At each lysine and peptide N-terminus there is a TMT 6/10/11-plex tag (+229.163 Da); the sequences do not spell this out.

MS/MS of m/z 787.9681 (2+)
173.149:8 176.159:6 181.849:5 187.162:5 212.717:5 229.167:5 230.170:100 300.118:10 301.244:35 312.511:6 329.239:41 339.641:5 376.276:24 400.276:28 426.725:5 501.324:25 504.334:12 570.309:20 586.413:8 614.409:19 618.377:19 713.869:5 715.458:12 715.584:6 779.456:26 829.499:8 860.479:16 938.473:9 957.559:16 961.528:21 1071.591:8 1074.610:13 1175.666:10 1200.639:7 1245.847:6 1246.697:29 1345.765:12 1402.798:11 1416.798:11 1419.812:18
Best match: VATLTNQNQK - very high, 99%
Modified residues: only the fixed ones | Formula: C62[13C]8H121N17[15N]2O21 | Calculated monoisotopic mass: 1573.9194 Da | Precursor error: +1.5 ppm | Share of listed intensity explained: 74% | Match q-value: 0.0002 | Protein: Transmembrane protein 214 (TMEM214, A0A8C0MD42) | Protein's organism: Canis lupus | Residues whose order the peaks leave open: none
Marked peaks: whole tag 230.170 | a1+ 301.244 | b1+ 329.239 | y1+ 376.276 | b2+ 400.276 | b3+ 501.324 | y2+ 504.334 | a4+ 586.413 | b4+ 614.409 | y3+ 618.377 | b5+ 715.458 | p-NH3++ 779.456 | b6+ 829.499 | y5+ 860.479 | b7+ 957.559 | y6+ 961.528 | b8+ 1071.591 | y7+ 1074.610 | y8+ 1175.666 | y9+ 1246.697

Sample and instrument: Derived from Canis lupus familiaris. The sample: strain: MDCK-II. The digestion used trypsin. The mass spectrometer used for acquisition was Orbitrap Fusion Lumos.